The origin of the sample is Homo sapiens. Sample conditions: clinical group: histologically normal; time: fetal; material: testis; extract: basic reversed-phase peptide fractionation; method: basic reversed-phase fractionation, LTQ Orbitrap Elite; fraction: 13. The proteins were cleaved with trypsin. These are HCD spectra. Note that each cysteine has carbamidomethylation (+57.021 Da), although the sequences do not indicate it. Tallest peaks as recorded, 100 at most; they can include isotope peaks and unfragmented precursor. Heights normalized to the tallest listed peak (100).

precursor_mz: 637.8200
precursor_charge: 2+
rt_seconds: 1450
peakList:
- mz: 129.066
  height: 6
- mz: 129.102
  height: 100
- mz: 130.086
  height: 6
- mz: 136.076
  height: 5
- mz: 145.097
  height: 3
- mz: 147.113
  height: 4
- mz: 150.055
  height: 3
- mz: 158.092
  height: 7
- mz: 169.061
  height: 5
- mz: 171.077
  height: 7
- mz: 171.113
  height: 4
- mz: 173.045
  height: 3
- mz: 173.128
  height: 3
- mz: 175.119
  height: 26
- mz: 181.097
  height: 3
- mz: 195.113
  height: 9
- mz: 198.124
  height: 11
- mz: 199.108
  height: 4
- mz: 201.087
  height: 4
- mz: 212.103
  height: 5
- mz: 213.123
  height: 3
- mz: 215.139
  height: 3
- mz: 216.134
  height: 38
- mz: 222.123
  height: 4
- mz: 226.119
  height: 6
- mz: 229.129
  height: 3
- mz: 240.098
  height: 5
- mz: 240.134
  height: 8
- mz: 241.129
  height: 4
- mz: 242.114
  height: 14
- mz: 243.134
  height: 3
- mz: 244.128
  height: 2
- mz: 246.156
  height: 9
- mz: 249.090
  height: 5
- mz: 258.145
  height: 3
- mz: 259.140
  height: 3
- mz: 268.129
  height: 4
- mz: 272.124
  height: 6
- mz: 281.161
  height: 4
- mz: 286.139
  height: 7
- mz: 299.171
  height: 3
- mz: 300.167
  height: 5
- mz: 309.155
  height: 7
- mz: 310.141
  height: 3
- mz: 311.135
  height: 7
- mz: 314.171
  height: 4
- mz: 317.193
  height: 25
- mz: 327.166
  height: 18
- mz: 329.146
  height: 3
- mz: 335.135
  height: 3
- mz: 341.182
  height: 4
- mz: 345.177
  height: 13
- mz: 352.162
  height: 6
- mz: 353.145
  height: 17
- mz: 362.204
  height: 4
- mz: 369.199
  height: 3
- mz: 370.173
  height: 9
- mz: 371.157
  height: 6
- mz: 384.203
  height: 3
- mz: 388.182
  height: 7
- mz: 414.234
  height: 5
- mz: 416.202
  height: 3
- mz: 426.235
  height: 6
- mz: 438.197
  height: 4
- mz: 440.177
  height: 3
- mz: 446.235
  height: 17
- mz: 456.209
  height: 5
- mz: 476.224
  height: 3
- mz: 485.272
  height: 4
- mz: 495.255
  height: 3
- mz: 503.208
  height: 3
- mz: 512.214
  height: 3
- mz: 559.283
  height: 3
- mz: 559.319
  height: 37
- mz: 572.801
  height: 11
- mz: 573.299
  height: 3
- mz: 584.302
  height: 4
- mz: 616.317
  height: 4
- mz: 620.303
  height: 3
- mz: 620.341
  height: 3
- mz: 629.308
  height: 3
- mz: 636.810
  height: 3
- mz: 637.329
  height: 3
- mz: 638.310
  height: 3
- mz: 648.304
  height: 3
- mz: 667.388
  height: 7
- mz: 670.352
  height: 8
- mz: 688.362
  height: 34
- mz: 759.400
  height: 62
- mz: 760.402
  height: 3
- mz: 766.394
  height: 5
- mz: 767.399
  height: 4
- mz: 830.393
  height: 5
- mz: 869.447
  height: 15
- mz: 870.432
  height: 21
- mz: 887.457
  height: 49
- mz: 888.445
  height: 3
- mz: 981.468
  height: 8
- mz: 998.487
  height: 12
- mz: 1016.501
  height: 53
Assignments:
y1+ +R	175.119
y2+ +A	246.156
y3+ +A	317.193
y4+ +E	446.235
y5+ +L	559.319
y6+ +E	688.362
y7+ +A	759.400
y8+ +Q	887.457
y9+ +E	1016.501
y10++ +K	572.801
b2+ +(+43.01)-SK	259.140
b3+ +E	388.182
y1-NH3+	158.092
y2-NH3+	229.129
y3-NH3+	300.167
y6-H2O+	670.352
y8-H2O+	869.447
y8-NH3+	870.432
y9-H2O+	998.487
b2-H2O+	241.129
b2-NH3+	242.114
b3-H2O+	370.173
b3-NH3+	371.157
precursor-NH3++	629.308
AE internal	201.087
EL-CO internal	215.139
KE-H2O internal	240.134
EL internal	243.134
KE internal	258.145
EAA internal	272.124
EQA-H2O internal	311.135
AEL internal	314.171
EQA internal	329.146
y10++ isotope	573.299
y7+ isotope	760.402
Peptide: (+43.01)-SKEQAELEAAR (confidence 99%)
PTMs: carbamylation on the N-terminus; Chemical formula: C51H87N17O21; Calculated mass: 1273.6262 Da; Precursor error: -0.6 ppm; Explained intensity: 52%; Bonds covered: 10 of 10; Taxon: Homo sapiens; Precursor neutral mass: 1273.625 Da